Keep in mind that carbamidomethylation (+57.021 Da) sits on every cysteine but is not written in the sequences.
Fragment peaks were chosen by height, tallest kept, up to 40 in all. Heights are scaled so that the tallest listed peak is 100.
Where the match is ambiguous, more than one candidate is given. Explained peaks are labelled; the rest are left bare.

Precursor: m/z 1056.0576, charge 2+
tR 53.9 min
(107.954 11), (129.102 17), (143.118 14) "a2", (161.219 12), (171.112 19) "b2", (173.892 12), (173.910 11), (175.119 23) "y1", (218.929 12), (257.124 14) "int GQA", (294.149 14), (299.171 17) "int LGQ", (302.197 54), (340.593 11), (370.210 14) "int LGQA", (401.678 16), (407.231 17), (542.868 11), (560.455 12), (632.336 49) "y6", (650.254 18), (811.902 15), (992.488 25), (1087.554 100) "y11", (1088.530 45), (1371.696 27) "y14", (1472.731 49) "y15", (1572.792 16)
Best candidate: AVLGQAVTGNLPESAAPATTSR 90%
Modified residues: none
Formula: C89H151N27O32
Error: -0.6 ppm

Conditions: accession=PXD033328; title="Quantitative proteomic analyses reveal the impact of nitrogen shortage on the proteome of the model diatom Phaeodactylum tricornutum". This one is from Phaeodactylum tricornutum. Sample conditions: strain: Pt1 CCMP2561; material: cells; time: 7 days. Proteolysis: trypsin. Instrument: Q Exactive HF, HCD.